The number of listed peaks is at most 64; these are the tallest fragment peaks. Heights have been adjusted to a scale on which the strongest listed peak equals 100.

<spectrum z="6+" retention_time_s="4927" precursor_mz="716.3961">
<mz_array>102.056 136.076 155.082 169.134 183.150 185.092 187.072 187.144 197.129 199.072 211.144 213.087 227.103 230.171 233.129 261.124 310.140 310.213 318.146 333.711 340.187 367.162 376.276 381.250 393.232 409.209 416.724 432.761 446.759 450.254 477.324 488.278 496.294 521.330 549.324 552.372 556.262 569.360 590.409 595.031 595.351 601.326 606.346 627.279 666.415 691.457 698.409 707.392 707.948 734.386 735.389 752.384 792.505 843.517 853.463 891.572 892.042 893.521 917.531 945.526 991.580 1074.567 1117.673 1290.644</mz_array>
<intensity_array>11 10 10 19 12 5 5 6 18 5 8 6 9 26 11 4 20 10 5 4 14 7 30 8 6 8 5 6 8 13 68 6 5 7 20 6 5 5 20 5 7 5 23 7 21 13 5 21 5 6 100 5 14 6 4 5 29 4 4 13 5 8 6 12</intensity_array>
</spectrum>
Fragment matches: 376.276 (y1); 477.324 (y2); 590.409 (y3); 691.457 (y4); 792.505 (y5); 891.572 (y6); 1117.673 (y8); 843.517 (y11++); 892.042 (y12++); 595.031 (y12+++); 393.232 (b1); 450.254 (b2); 549.324 (b3); 606.346 (b4); 735.389 (b5); 945.526 (b7); 1074.567 (b8); 1290.644 (b10); 521.330 (a3); 707.392 (a5); 917.531 (a7); 155.082 (int. GP); 169.134 (int. PV-CO); 183.150 (int. PL-CO); 185.092 (int. DP-CO); 187.072 (int. GE); 197.129 (int. PV); 211.144 (int. PL); 213.087 (int. DP); 227.103 (int. EP); 233.129 (int. PY-CO); 261.124 (int. PY); 310.140 (int. PPD); 310.213 (int. PVL); 318.146 (int. PYG); 340.187 (int. EPL); 367.162 (int. GPPD); 381.250 (int. PVLA); 552.372 (int. PPK[TMT6plex]); 556.262 (int. PLESE); 569.360 (int. PK[TMT6plex]N); 627.279 (int. PYGPPD); 666.415 (int. PPK[TMT6plex]N); 698.409 (int. K[TMT6plex]NPE); 102.056 (imm E); 136.076 (imm Y); 230.171 (cleaved tag)
Putative IDs:
* [TMT6plex]-YGVGEPLESEPVLAVDPYGPPDPPK[TMT6plex]NPEVTTITK[TMT6plex] [firm, 99%]
Molecular formula: C188[13C]12H313N40[15N]3O60
Calculated mass: 4292.3077 Da
Bond coverage: 17 of 33
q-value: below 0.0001
Precursor neutral mass: 4292.333 Da
Residues the ladder does not order: P6-L7, S9-E10, P11-D22, P24-N26, P27-E28

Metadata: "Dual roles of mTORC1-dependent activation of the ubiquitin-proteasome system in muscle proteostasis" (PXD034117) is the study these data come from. The sample analysed here came from Mus musculus. Proteomics of mouse muscle with chronic mTORC1 stimulation through muscle-specific Tsc1 deletion, with or without PKB/Akt stimulation, compared with controls. The study tests how mTORC1 drives ubiquitin-proteasome system stimulation and muscle atrophy. Proteins were cut into peptides with trypsin. Which instrument? Q Exactive HF.